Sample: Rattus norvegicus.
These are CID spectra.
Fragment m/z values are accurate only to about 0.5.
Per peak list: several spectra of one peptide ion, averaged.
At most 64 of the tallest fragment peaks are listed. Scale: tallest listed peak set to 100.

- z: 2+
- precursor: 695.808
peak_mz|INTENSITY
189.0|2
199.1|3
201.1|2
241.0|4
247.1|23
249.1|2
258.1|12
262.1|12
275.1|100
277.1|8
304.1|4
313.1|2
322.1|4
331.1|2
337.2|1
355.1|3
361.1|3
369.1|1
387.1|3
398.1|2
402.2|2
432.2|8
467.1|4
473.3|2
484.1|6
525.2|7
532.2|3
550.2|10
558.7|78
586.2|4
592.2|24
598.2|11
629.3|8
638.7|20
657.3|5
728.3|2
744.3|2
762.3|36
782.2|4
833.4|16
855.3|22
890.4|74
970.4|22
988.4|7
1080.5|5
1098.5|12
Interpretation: NC(+57.02)PEGAAVC(+57.02)AVDK
Reliability: 99%
Chemical formula: C55H91N17O21S2 | Monoisotopic mass: 1389.6017 Da
Assigned peaks: 275.1 b2 | 558.7 y11(2+) | 890.4 y9 | 762.3 y7 | 592.2 y5 | 247.1 a2 | 638.7 y12(2+) | 833.4 y8 | 258.1 b2-17 | 262.1 y2 | 1098.5 y11-18 | 629.3 b6 | 432.2 y4 | 484.1 b4-17 | 782.2 b8-17 | 361.1 y3 | 355.1 b3-17 | 744.3 y7-18 | 473.3 a4